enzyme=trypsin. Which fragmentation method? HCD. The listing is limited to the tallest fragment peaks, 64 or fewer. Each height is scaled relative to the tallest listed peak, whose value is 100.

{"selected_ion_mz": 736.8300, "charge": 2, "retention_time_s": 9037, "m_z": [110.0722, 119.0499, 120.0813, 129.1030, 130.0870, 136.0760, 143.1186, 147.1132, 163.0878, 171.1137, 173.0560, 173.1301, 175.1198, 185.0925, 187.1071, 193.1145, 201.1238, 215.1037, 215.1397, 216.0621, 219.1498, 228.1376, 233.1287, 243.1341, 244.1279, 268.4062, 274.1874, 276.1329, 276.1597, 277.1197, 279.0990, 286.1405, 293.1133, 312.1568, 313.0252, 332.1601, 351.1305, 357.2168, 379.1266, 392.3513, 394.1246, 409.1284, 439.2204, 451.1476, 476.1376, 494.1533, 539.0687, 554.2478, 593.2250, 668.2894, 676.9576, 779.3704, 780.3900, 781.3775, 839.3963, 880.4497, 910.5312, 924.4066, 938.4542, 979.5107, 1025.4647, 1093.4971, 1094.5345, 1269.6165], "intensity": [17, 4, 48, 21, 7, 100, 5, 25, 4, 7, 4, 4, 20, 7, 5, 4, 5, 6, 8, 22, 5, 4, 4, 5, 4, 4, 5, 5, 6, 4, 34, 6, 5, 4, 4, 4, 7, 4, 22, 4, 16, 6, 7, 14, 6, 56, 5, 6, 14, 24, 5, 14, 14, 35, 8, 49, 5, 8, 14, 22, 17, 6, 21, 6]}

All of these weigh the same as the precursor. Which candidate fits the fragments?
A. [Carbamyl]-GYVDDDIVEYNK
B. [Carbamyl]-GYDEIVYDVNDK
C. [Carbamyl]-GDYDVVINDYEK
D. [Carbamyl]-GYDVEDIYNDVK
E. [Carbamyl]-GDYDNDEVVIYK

Answer: C, [Carbamyl]-GDYDVVINDYEK.

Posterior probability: 0.99
Fragment annotation:
ion	m/z
y1-H2O	129.1030
y1-NH3	130.0870
imm(Y)	136.0760
y1	147.1132
internal-DV-CO	187.1071
internal-DV	215.1037
b2	216.0621
y2	276.1597
internal-DY	279.0990
internal-YE	293.1133
a3	351.1305
b3	379.1266
internal-DYD	394.1246
y3	439.2204
b4-H2O	476.1376
b4	494.1533
y4	554.2478
b5	593.2250
y5	668.2894
y6	781.3775
y7	880.4497
y8	979.5107
y9	1094.5345